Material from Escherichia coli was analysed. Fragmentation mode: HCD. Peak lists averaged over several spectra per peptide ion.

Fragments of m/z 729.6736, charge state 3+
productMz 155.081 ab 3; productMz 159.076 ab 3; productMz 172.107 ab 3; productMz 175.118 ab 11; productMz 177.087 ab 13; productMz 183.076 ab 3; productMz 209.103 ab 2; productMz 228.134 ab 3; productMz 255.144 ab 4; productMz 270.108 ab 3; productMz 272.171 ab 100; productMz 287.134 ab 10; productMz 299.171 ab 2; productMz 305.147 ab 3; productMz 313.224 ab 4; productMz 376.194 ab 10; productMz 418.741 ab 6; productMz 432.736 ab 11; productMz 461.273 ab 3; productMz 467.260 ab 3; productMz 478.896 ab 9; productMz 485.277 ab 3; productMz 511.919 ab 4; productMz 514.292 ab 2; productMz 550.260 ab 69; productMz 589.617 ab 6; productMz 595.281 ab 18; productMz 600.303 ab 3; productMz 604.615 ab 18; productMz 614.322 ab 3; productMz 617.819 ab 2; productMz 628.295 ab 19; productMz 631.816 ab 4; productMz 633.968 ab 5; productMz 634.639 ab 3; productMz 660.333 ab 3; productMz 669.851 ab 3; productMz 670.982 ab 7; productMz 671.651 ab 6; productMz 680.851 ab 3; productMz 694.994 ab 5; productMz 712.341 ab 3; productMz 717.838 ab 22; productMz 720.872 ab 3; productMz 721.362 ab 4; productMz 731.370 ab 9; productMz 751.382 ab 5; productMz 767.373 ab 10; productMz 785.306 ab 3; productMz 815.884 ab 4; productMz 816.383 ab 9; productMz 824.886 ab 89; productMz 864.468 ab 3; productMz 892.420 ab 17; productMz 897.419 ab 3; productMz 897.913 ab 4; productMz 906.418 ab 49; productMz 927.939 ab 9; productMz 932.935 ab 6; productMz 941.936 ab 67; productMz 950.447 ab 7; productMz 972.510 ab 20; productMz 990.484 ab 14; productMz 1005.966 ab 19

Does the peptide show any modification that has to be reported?
No modifications to list.

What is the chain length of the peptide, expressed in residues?
The peptide has 20 residues.

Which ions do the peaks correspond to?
{"y(2)-H2O": 159.076, "y(2)": 177.087, "y(3)-H2O": 287.134, "y(3)": 305.147, "b(7)^2": 432.736, "b(4)": 485.277, "b(5)": 614.322, "b(11)^2": 631.816, "b(12)^2": 660.333, "b(13)^2": 717.838, "b(6)": 751.382, "b(14)^2": 767.373, "b(15)-H2O^2": 815.884, "b(15)-NH3^2": 816.383, "b(15)^2": 824.886, "b(7)": 864.468, "b(16)-H2O^2": 897.419, "b(16)-NH3^2": 897.913, "b(16)^2": 906.418, "b(17)-H2O^2": 932.935, "b(17)^2": 941.936, "b(18)^2": 1005.966}

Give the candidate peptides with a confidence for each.
- RKAEEHISSSHGDVDYAQAS | confident

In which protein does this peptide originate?
ATP synthase epsilon chain (atpC, P0A6E6), residues 100 to 119.

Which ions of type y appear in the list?
y2 and y3.